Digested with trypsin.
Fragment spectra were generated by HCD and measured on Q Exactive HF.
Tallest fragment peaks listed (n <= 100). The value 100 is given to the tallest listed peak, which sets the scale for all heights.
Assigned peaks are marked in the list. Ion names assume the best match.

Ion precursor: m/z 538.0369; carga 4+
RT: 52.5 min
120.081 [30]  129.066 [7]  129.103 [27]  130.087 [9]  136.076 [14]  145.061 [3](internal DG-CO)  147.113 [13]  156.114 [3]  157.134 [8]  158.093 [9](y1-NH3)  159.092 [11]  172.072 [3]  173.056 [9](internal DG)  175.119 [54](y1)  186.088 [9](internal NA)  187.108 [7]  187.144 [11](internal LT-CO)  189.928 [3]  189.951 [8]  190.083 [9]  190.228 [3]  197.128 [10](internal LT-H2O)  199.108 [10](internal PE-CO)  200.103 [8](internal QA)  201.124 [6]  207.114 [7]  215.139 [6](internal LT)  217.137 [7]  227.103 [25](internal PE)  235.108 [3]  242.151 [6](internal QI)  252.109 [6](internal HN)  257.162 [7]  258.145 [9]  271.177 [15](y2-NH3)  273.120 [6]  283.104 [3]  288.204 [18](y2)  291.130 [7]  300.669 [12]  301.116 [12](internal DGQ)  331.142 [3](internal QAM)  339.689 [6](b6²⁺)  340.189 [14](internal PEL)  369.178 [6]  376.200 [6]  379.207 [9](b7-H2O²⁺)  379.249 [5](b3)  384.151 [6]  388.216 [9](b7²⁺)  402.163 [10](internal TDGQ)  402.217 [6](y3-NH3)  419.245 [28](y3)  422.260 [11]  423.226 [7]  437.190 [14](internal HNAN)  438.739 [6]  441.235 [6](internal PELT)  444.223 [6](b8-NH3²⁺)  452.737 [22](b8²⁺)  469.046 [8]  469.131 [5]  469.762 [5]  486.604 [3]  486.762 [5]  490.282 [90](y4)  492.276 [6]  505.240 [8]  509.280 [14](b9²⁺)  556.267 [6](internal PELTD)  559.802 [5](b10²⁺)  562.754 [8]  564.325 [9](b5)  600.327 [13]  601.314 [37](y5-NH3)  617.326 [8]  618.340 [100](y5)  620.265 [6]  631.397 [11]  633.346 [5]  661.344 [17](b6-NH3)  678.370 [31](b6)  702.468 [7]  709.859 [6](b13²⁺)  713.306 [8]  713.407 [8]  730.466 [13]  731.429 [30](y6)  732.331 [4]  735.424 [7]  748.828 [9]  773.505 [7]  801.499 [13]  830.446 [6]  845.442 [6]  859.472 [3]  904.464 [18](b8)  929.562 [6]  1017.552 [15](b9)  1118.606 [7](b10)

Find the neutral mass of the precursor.
The m/z less the proton mass (1.00728), all multiplied by 4, is 2148.118 Da.

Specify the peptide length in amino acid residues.
Residue count: 19.

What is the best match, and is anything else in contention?
KIHNANPELTDGQIQAMLR
Match confidence: 0.99
Likely interfering peptide: RLTFLVAQK, 2+, precursor 538.34. Ions: 147.113: y1, 631.397: b5, 730.466: b6, 801.499: b7, 929.562: b8